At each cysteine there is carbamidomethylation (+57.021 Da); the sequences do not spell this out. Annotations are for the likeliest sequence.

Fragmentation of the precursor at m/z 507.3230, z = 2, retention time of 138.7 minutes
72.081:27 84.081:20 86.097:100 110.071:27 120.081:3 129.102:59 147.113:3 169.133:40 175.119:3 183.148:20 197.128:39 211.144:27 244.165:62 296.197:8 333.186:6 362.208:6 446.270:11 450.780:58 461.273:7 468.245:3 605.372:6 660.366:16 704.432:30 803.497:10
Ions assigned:
  72.081 imm V
  84.081 imm K-NH3
  86.097 imm L/I
  129.102 y1-H2O
  147.113 y1
  169.133 internal PV-CO
  183.148 a2
  197.128 internal PV
  211.144 b2
  244.165 y2
  296.197 internal PVV
  362.208 internal VVY
  450.780 y8^2+
  461.273 internal VVVY
  704.432 y6
  803.497 y7
Peptide candidates:
1) LPVVVYVPK (0.99)
Molecular formula: C51H84N10O11; Calculated mass: 1012.6321 Da; Precursor mass error: -0.6 ppm; Share of listed intensity explained: 87%; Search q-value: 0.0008; Source protein: Ecotin (eco, Q88IC7); Residues: 130-138; Measured neutral mass: 1012.631 Da; Residues whose order the peaks leave open: V4-V7

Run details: The biological material was derived from Pseudomonas putida KT2440. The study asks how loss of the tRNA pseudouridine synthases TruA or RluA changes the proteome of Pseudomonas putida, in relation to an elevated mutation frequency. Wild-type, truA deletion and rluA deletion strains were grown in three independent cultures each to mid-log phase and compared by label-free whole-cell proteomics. Conditions of this sample: strain: PaW85 (KT2440 isogenic); material: whole cells; genotype: rluA deletion; medium: M9 glucose + casamino acids; time: mid-log phase. Proteins were digested with trypsin. Instrument = LTQ Orbitrap XL.